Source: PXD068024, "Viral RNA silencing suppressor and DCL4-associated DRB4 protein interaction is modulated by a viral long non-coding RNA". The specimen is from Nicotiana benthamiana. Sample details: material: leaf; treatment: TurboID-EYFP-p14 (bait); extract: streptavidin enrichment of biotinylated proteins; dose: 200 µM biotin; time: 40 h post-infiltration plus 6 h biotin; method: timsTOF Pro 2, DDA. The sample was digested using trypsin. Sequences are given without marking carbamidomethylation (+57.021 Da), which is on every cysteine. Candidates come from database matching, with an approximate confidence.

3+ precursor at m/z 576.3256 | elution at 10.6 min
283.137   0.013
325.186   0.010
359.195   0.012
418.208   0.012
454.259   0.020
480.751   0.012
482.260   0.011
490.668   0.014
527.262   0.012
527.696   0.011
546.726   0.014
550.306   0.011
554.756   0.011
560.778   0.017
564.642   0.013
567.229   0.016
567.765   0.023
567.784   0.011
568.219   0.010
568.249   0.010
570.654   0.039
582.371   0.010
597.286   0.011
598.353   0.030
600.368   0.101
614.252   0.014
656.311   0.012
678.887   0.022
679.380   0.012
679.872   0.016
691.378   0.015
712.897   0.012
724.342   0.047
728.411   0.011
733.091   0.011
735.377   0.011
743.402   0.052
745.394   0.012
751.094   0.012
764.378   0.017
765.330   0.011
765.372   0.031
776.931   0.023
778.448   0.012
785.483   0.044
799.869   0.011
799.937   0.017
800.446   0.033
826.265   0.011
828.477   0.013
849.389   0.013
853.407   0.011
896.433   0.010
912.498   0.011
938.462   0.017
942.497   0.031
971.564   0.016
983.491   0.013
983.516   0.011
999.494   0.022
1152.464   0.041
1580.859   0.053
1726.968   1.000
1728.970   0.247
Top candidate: KIEQVGTADGKPSGLVK
How sure: 99%
Chemical formula: C75H131N21O25 | Calculated mass: 1725.9625 Da | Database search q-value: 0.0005 | Neutral mass: 1725.955 Da
Ions assigned: y(6) at 600.368; y(8) at 785.483; y(10) at 971.564; y(14)(2+) at 678.887; y(15)(2+) at 743.402; y(16)(2+) at 799.937; b(5) at 598.353; b(9) at 942.497; b(10) at 999.494; b(16) at 1580.859; y(6)-H2O at 582.371; b(4)-NH3 at 482.260; p-NH3(3+) at 570.654; p at 1726.968